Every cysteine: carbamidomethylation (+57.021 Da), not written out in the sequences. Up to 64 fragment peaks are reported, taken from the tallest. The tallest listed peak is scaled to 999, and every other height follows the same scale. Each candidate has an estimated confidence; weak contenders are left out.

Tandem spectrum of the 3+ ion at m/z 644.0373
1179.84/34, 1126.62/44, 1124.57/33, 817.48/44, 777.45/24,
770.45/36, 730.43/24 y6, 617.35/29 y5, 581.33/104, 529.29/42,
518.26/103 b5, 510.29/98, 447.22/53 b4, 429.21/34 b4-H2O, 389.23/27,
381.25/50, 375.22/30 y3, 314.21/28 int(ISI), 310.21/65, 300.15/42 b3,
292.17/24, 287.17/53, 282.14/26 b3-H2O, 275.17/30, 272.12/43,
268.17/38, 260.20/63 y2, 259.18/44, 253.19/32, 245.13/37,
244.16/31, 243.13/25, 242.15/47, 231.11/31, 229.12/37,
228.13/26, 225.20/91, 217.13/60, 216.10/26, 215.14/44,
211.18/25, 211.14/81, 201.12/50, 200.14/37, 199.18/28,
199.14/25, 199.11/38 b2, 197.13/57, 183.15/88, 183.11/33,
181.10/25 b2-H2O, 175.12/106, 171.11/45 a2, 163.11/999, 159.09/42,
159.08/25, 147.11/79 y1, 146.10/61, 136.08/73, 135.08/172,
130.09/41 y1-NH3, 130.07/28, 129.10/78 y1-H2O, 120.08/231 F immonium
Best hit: (+26.02)-TATFAISILQQIELDLK (0.90)
PTMs: an acetaldehyde adduct on the N-terminus | Theoretical neutral mass: 1929.0823 Da | Error: +4.0 ppm | Matched intensity: 23% | Taxon: Homo sapiens | Precursor neutral mass: 1929.090 Da | Residues whose order the peaks leave open: T1-A2, I6-Q11, E13-L14

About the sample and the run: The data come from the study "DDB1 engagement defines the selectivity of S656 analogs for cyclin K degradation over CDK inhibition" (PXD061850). The sample is from Homo sapiens. The study characterises S656, a molecular glue degrader that drives CRL4-dependent degradation of cyclin K, found in a phenotypic screen of primary acute myeloid leukemia specimens. Whole-proteome mass spectrometry compared OCI-AML5 cells treated for 5 hours with 8 µM S656 or DMSO vehicle in biological triplicate. OCI-AML5 cells treated with DMSO or 8 µM S656 for 5 h, lysed in Triton X-100 buffer, trypsin digested; Q Exactive HF with FAIMS stepping six compensation voltages, m/z 540-661 window; PEAKS X Pro and DEP analysis. The digesting enzyme was trypsin. MS instrument: Q Exactive HF | fragmentation: HCD.